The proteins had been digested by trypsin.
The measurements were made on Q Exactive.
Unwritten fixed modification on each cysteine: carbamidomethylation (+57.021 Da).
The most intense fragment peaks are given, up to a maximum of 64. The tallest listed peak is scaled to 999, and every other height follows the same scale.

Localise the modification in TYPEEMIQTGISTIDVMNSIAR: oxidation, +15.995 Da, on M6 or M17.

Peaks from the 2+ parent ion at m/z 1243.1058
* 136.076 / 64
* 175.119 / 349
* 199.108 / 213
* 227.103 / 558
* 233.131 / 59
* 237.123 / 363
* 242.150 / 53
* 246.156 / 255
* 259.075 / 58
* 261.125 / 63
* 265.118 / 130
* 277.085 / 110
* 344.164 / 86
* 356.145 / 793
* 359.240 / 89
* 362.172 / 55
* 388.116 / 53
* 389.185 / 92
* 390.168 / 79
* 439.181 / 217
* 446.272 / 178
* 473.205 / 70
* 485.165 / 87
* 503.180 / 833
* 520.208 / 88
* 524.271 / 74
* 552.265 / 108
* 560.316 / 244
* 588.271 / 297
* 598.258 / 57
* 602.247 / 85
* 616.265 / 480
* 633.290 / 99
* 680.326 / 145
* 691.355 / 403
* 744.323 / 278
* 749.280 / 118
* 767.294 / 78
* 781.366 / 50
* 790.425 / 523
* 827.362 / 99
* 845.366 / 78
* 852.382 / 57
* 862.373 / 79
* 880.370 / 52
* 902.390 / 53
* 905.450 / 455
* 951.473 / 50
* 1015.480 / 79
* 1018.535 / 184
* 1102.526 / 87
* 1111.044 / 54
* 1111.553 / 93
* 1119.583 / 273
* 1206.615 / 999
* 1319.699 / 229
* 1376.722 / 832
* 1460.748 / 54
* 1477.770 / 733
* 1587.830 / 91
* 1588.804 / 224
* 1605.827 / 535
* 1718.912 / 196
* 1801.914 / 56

M6 accounts for y11 at 1206.615, y13 at 1376.722 and y14 at 1477.770, which M17 cannot do. The modified residue is M6: TYPEEM[Oxidation]IQTGISTIDVMNSIAR.

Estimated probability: 0.99
Ions assigned: 136.076 = immonium Y | 175.119 = y1 | 199.108 = int(PE-CO) | 227.103 = int(PE) | 237.123 = a2 | 242.150 = int(IQ) | 246.156 = y2 | 259.075 = int(EM[Oxidation]-H2O) | 261.125 = int(YP) | 265.118 = b2 | 277.085 = int(EM[Oxidation]) | 344.164 = b3-H2O | 356.145 = int(PEE) | 359.240 = y3 | 362.172 = b3 | 389.185 = int(M[Oxidation]IQ) | 390.168 = int(YPE) | 446.272 = y4 | 473.205 = b4-H2O | 503.180 = int(PEEM[Oxidation]) | 560.316 = y5 | 602.247 = b5-H2O | 616.265 = int(PEEM[Oxidation]I) | 691.355 = y6 | 744.323 = int(PEEM[Oxidation]IQ) | 749.280 = b6-H2O | 767.294 = b6 | 790.425 = y7 | 852.382 = a7 | 862.373 = b7-H2O | 880.370 = b7 | 905.450 = y8 | 1018.535 = y9 | 1102.526 = y20-NH3^2+ | 1111.044 = y20^2+ | 1111.553 = y20^2+ isotope | 1119.583 = y10 | 1206.615 = y11 | 1319.699 = y12 | 1376.722 = y13 | 1460.748 = y14-NH3 | 1477.770 = y14 | 1587.830 = y15-H2O | 1588.804 = y15-NH3 | 1605.827 = y15 | 1718.912 = y16